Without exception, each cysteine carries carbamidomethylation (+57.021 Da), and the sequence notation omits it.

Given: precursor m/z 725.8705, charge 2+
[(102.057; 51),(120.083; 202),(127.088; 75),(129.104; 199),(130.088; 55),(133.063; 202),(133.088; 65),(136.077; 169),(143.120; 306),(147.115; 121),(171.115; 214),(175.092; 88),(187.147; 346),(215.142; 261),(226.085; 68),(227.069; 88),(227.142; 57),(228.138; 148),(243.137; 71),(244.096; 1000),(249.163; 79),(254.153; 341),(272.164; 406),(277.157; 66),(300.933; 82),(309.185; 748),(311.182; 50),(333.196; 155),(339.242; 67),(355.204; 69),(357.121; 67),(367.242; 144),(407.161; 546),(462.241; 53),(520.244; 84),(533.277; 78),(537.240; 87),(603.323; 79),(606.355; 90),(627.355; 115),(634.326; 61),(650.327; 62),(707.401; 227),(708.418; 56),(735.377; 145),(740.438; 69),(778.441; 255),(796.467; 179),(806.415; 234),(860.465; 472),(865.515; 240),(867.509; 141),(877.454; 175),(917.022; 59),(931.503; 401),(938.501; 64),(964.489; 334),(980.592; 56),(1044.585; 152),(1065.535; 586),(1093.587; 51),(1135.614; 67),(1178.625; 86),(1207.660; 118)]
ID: DQYIAPLIM[Oxidation]ENK
Estimated probability: 90%
Mass error: +6.3 ppm
Explained intensity: 35%
Bonds covered: 7 of 11
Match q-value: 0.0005
Fragment annotation:
m/z 102.057: imm(E)
m/z 129.104: y1-H2O
m/z 130.088: y1-NH3
m/z 136.077: imm(Y)
m/z 147.115: y1
m/z 226.085: b2-H2O
m/z 227.069: b2-NH3
m/z 244.096: b2
m/z 407.161: b3
m/z 520.244: b4
m/z 537.240: y4
m/z 650.327: y5
m/z 796.467: y7-CH4SO
m/z 860.465: y7
m/z 867.509: y8-CH4SO
m/z 931.503: y8
m/z 980.592: y9-CH4SO
m/z 1044.585: y9
m/z 1207.660: y10
Another precursor seems to contribute: GITITSAATTAEWK, charge 2, m/z 725.39; its peaks: b2 171.115, b3 272.164, y2 333.196, y3 462.241, y4 533.277, y5 634.326, y6 735.377, y7 806.415, y8 877.454, y9 964.489, y10 1065.535, y11 1178.625

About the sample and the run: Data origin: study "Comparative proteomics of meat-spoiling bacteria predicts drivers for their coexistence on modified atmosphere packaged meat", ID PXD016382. Recorded for this sample: material: bacterial cells; medium: meat simulation medium; time: exponential growth phase. Protein digestion was performed with trypsin. Spectra were recorded on Q Exactive HF-X using HCD fragmentation.